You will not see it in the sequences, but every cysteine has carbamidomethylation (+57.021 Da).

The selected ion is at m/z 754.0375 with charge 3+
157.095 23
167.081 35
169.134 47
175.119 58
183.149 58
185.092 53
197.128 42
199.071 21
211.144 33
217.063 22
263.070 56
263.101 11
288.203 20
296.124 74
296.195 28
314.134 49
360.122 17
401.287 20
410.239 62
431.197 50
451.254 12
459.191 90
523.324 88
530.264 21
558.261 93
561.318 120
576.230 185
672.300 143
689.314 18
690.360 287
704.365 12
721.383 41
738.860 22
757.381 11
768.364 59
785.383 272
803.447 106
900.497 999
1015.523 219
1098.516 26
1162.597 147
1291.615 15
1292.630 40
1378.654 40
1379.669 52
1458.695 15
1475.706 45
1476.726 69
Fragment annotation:
- 167.081: int PS-H2O
- 169.134: int PV-CO
- 175.119: y1
- 183.149: int LP-CO
- 185.092: int PS
- 197.128: int PV
- 199.071: b2-CH4SO
- 211.144: int LP
- 263.070: b2
- 263.101: int FD
- 288.203: y2
- 296.124: b3-CH4SO
- 296.195: int PVV
- 314.134: int PSE
- 360.122: b3
- 401.287: y3
- 410.239: int PVVN
- 431.197: a4
- 459.191: b4
- 523.324: int PVVNL
- 530.264: a5
- 558.261: b5
- 561.318: y4
- 576.230: int PSEFD
- 672.300: b6
- 690.360: y5
- 721.383: b7-CH4SO
- 768.364: b7-NH3
- 785.383: b7
- 803.447: y6
- 900.497: y7
- 1015.523: y8
- 1098.516: b10
- 1162.597: y9
- 1378.654: y11
- 1379.669: y11 isotope
- 1458.695: y12-NH3
- 1475.706: y12
Possible peptides: {"M[+15.9949]DPVVNLPSEFDPLECILR": "firm, 99%"}
Modifications: oxidation on M1
Monoisotopic mass: 2259.0915 Da
Precursor error: -0.4 ppm
Explained intensity: 94%
Bonds covered: 16 of 18
Taxon: Sordaria macrospora
Measured neutral mass: 2259.091 Da

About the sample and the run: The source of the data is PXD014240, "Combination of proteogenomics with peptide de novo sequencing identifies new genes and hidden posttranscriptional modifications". In terms of species, the sample is from Sordaria macrospora. Recorded for this sample: strain: R19027 (wild type); genotype: wild type; genome: PRJNA391581; material: mycelium; time: 7 days; medium: BMM liquid medium; method: trypsin digestion, pH 8. Digestion protease: trypsin.